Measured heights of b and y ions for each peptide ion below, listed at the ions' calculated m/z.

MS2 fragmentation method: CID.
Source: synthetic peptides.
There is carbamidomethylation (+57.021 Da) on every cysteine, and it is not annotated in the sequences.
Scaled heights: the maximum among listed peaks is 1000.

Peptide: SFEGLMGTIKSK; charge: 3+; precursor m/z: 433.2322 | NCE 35
(147.113,3) <y1>
(234.145,5) <y2>
(235.108,120) <b2>
(238.166,1) <y4 2+>
(288.689,3) <y5 2+>
(317.200,10) <y6 2+>
(362.240,5) <y3>
(364.150,25) <b3>
(382.720,17) <y7 2+>
(421.172,23) <b4>
(439.262,6) <y8 2+>
(467.773,240) <y9 2+>
(475.324,4) <y4>
(532.294,1000) <y10 2+>
(532.776,1000) <b10 2+>
(534.256,15) <b5>
(576.292,7) <b11 2+>
(576.372,7) <y5>
(605.829,35) <y11 2+>
(633.393,10) <y6>
(665.296,1) <b6>
(722.318,1) <b7>
(764.433,3) <y7>
(823.365,1) <b8>
(934.539,1) <y9>
(936.450,1) <b9>

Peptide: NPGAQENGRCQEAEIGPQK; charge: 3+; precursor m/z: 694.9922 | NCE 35
(212.103,36) <b2>
(269.124,51) <b3>
(271.668,5) <y5 2+>
(275.171,3) <y2>
(336.190,3) <y6 2+>
(340.162,90) <b4>
(371.708,11) <y7 2+>
(372.224,72) <y3>
(429.246,289) <y4>
(462.718,27) <b9 2+>
(468.220,53) <b5>
(500.259,12) <y9 2+>
(542.330,239) <y5>
(580.274,137) <y10 2+>
(597.263,79) <b6>
(606.762,53) <b11 2+>
(658.325,202) <y11 2+>
(671.284,356) <b12 2+>
(671.372,356) <y6>
(686.836,193) <y12 2+>
(706.802,43) <b13 2+>
(711.306,26) <b7>
(742.409,263) <y7>
(743.857,651) <y13 2+>
(768.327,22) <b8>
(771.323,251) <b14 2+>
(808.378,717) <y14 2+>
(827.866,155) <b15 2+>
(856.376,38) <b16 2+>
(871.452,115) <y8>
(872.408,1000) <y15 2+>
(904.903,12) <b17 2+>
(924.428,35) <b9>
(936.437,913) <y17 2+>
(999.511,37) <y9>
(1084.459,17) <b10>
(1159.541,46) <y10>
(1212.517,6) <b11>
(1315.642,9) <y11>
(1341.560,7) <b12>
(1372.664,3) <y12>
(1486.707,1) <y13>
(1615.749,1) <y14>
(1654.724,2) <b15>

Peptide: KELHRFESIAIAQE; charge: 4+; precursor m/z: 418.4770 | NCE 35
(148.060,134) <y1>
(170.101,1) <b4 3+>
(186.118,2) <b3 2+>
(222.134,1) <b5 3+>
(258.145,24) <b2>
(271.157,8) <b6 3+>
(276.119,17) <y2>
(314.171,7) <b7 3+>
(332.698,5) <b5 2+>
(343.182,3) <b8 3+>
(347.156,14) <y3>
(380.877,22) <b9 3+>
(404.556,83) <b10 3+>
(442.251,144) <b11 3+>
(460.240,30) <y4>
(465.930,1000) <b12 3+>
(470.754,16) <b7 2+>
(471.921,143) <y12 3+>
(508.288,6) <b4>
(508.616,672) <b13 3+>
(514.270,28) <b8 2+>
(514.935,11) <y13 3+>
(531.277,27) <y5>
(570.812,51) <b9 2+>
(582.306,2) <y10 2+>
(606.330,225) <b10 2+>
(644.361,1) <y6>
(650.836,2) <y11 2+>
(662.872,434) <b11 2+>
(698.391,248) <b12 2+>
(707.378,59) <y12 2+>
(731.393,1) <y7>
(762.420,1) <b13 2+>
(811.457,1) <b6>

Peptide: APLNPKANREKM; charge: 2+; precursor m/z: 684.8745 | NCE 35
(278.153,28) <y2>
(282.181,59) <b3>
(396.224,294) <b4>
(403.730,4) <b8 2+>
(407.196,26) <y3>
(493.277,29) <b5>
(544.287,134) <y9 2+>
(546.301,176) <b10 2+>
(563.297,61) <y4>
(610.349,7) <b11 2+>
(621.372,224) <b6>
(677.340,1000) <y5>
(692.409,17) <b7>
(748.377,147) <y6>
(806.452,14) <b8>
(876.472,125) <y7>
(962.553,32) <b9>
(973.525,363) <y8>
(1087.568,100) <y9>
(1091.596,36) <b10>

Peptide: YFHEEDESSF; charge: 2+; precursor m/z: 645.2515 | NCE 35
(253.118,483) <y2>
(311.139,22) <b2>
(340.150,162) <y3>
(411.159,20) <b6 2+>
(448.198,107) <b3>
(469.193,79) <y4>
(475.680,71) <b7 2+>
(490.186,7) <y8 2+>
(519.196,107) <b8 2+>
(562.712,804) <b9 2+>
(577.241,79) <b4>
(584.220,111) <y5>
(706.283,226) <b5>
(713.262,29) <y6>
(821.310,242) <b6>
(842.305,51) <y7>
(950.353,809) <b7>
(979.364,49) <y8>
(1037.385,1000) <b8>
(1124.417,811) <b9>
(1126.432,12) <y9>